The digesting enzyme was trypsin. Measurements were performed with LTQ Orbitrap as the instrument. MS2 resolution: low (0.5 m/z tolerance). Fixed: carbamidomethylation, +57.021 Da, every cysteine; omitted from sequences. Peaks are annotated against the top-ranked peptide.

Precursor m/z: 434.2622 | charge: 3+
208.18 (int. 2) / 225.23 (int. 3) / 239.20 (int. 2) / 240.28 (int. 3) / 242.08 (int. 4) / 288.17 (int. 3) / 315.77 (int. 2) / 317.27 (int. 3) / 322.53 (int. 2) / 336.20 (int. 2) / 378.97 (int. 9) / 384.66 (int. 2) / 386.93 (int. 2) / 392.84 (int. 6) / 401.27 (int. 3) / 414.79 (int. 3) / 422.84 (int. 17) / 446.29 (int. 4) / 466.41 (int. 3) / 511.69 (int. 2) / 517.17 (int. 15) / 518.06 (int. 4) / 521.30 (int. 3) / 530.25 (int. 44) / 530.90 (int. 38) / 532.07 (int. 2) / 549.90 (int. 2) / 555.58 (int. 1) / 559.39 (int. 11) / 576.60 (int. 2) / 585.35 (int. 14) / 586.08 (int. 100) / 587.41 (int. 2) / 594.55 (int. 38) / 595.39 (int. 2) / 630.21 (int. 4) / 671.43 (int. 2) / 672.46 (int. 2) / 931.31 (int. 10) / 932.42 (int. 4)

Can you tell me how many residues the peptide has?
The peptide is 12 residues long.

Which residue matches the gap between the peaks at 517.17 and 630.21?
Here the gap is 113.04, a match for leucine or isoleucine (L/I) with its residue mass of 113.08.

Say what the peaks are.
317.27 y3; 446.29 y4; 517.17 y5; 630.21 y6; 931.31 y9; 466.41 y9 2+; 530.25 y10 2+; 594.55 y11 2+; 242.08 b2; 392.84 b7 2+; 521.30 y10-H2O 2+; 585.35 y11-H2O 2+; 518.06 y5 isotope; 932.42 y9 isotope

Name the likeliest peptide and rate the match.
IQKPGFLAEVAK
Probability: 0.99
Competing matches: none close

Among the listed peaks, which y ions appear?
y3, y4, y5, y6, y9, y10 and y11.